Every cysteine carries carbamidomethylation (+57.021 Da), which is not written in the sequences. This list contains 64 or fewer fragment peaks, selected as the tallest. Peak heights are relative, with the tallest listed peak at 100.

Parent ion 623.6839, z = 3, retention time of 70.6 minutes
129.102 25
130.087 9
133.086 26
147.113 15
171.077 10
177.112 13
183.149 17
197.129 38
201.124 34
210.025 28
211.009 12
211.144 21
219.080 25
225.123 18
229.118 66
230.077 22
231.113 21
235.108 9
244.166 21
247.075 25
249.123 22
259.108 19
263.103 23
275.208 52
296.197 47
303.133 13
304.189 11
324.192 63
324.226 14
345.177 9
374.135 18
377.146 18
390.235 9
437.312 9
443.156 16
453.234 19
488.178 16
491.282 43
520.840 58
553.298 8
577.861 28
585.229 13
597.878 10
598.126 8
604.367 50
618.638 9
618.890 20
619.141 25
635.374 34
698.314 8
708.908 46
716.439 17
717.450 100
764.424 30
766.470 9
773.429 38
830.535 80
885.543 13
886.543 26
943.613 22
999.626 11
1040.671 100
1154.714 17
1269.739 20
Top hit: [Gln->pyro-Glu]-QLVEFDNPLILITDKK (firm)
Theoretical neutral mass: 1868.0295 Da
Precursor error: +0.2 ppm
Matched intensity: 72%
Bond coverage: 14 of 15
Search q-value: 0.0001
Protein: Chaperonin GroEL 2 (groEL2, P22034)
Location: 209-224
Protein's organism: Synechocystis sp.
Order not shown by the fragments: Q1-L2
Assigned peaks:
129.102 25 y1-H2O
130.087 9 y1-NH3
133.086 26 ?
147.113 15 y1
171.077 10 ?
177.112 13 ?
183.149 17 PL-CO internal
197.129 38 a2
201.124 34 VE-CO internal
210.025 28 ?
211.009 12 ?
211.144 21 PL internal
219.080 25 ?
225.123 18 b2
229.118 66 VE internal
230.077 22 DN internal
231.113 21 ?
235.108 9 FD-CO internal
244.166 21 ?
247.075 25 ?
249.123 22 ?
259.108 19 ?
263.103 23 FD internal
275.208 52 y2
296.197 47 a3
303.133 13 ?
304.189 11 ?
324.192 63 b3
324.226 14 PLI internal
345.177 9 TDK internal
374.135 18 ?
377.146 18 FDN internal
390.235 9 y3
437.312 9 PLIL internal
443.156 16 ?
453.234 19 b4
488.178 16 ?
491.282 43 y4
520.840 58 y9 2+
553.298 8 ?
577.861 28 y10 2+
585.229 13 ?
597.878 10 ?
598.126 8 ?
604.367 50 y5
618.638 9 ?
618.890 20 ?
619.141 25 ?
635.374 34 y11 2+
698.314 8 ?
708.908 46 y12 2+
716.439 17 ?
717.450 100 y6
764.424 30 y13-H2O 2+
766.470 9 ?
773.429 38 y13 2+
830.535 80 y7
885.543 13 ?
886.543 26 ?
943.613 22 y8
999.626 11 ?
1040.671 100 y9
1154.714 17 y10
1269.739 20 y11

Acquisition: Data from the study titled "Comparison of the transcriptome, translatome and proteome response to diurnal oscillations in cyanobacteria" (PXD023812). The sample material stems from Synechocystis sp. PCC 6803 substr. GT-I. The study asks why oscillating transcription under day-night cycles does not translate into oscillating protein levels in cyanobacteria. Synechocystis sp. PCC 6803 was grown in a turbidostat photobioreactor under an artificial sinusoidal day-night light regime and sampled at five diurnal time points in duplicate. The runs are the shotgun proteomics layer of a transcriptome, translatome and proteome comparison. The protease used was trypsin. Instrument: Q Exactive HF; fragmentation: HCD.